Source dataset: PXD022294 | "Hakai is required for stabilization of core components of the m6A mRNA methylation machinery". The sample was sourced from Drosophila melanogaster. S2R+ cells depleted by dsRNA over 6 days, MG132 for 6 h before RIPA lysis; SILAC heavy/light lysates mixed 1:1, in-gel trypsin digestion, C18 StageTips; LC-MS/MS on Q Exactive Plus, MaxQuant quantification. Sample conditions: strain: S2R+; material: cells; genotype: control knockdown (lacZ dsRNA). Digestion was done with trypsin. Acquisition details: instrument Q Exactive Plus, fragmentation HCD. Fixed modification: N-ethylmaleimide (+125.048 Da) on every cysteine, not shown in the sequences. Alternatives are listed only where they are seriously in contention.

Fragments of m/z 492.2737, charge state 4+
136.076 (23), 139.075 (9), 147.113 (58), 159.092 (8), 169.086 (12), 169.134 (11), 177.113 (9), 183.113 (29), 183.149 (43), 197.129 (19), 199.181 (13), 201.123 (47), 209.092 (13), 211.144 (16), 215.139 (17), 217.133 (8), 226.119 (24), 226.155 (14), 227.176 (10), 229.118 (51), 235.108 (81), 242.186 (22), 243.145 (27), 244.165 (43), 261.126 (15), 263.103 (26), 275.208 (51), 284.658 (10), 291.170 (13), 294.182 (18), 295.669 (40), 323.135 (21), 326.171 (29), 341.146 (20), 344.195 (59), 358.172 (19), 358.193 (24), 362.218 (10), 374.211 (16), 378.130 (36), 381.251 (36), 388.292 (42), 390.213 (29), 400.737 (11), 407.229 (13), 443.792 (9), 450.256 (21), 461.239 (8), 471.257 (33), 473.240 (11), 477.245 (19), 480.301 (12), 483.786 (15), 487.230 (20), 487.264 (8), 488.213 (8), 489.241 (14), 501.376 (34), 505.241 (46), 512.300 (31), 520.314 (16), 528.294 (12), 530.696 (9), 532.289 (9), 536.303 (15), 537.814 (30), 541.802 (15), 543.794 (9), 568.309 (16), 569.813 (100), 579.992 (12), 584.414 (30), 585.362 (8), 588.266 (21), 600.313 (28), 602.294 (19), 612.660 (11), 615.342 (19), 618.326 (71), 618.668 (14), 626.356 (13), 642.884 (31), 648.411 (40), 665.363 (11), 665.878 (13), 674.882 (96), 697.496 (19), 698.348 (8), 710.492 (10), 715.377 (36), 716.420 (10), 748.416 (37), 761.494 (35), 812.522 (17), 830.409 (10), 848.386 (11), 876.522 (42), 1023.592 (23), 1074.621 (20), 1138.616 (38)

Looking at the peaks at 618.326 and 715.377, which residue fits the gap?
The interval measures 97.051 and matches proline (P), residue mass 97.053.

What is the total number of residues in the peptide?
16 residues long.

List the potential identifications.
LDNKFPIDFDLM(ox)ILKK, probability 0.99

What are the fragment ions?
147.113 y(1)
275.208 y(2)
388.292 y(3)
501.376 y(4)
648.411 y(5)
761.494 y(6)
381.251 y(6)++
876.522 y(7)
1023.592 y(8)
512.300 y(8)++
1138.616 y(9)
569.813 y(9)++
626.356 y(10)++
674.882 y(11)++
450.256 y(11)+++
748.416 y(12)++
579.992 y(14)+++
229.118 b(2)
471.257 b(4)
618.326 b(5)
715.377 b(6)
358.193 b(6)++
584.414 y(5)-CH4SO
697.496 y(6)-CH4SO
812.522 y(7)-CH4SO
480.301 y(8)-CH4SO++
1074.621 y(9)-CH4SO
537.814 y(9)-CH4SO++
642.884 y(11)-CH4SO++
665.878 y(11)-H2O++
716.420 y(12)-CH4SO++
600.313 b(5)-H2O
698.348 b(6)-NH3
201.123 a(2)
183.149 int. PI-CO
199.181 int. IL-CO
211.144 int. PI
227.176 int. IL
235.108 int. DF-CO
242.186 int. LK
243.145 int. NK
261.126 int. LM(ox)
263.103 int. DF
326.171 int. PID
358.172 int. DNK
374.211 int. LM(ox)I
378.130 int. DFD
390.213 int. NKF
473.240 int. FPID
487.264 int. NKFP
489.241 int. DLM(ox)I
505.241 int. DNKF
588.266 int. PIDFD

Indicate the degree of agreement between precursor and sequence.
By calculation the m/z is 492.2734, which means an error of +0.6 ppm.

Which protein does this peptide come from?
Intermembrane lipid transfer protein Vps13 (Vps13, A1Z713), residues 2741 to 2756.

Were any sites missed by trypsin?
Cleavage was missed after K4 and K15, for a total of 2.

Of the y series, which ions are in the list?
y1, y2, y3, y4, y5, y6, y7, y8, y9, y10, y11, y12 and y14.